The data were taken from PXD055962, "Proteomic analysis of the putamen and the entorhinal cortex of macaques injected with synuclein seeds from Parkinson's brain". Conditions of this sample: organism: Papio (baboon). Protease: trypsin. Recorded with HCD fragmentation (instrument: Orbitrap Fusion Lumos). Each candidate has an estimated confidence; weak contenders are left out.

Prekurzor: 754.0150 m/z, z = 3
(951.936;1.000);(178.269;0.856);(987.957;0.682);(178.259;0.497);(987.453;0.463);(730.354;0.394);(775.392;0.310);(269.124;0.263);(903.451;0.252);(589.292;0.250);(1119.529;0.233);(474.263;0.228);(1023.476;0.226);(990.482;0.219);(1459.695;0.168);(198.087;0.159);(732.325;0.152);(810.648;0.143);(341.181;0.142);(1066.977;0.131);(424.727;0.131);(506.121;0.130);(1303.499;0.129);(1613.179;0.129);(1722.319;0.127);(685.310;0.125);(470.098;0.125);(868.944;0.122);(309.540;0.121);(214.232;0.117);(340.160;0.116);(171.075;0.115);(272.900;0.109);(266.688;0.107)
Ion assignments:
y18++	951.936
y19++ isotope	987.957
y19++	987.453
y14++	730.354
y7	775.392
b4-H2O	269.124
y9	903.451
y5	589.292
y11	1119.529
y4	474.263
y10	990.482
y14	1459.695
b3-H2O	198.087
internal PDK	341.181
b5-H2O	340.160
Hits:
1. GASAAGEQEPDKESGASVDEVAR (fairly high, 90%)
Monoisotopic mass: 2259.0251 Da
Share of listed intensity explained: 58%
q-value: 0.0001
Protein match: Methionine aminopeptidase 2 (METAP2, A0A096NGA3)
Protein positions: 47-69
Observed mass: 2259.023 Da
Order not shown by the fragments: G1-A4, G6-E9, P10-K12, G15-A16, S17-V18, E20-R23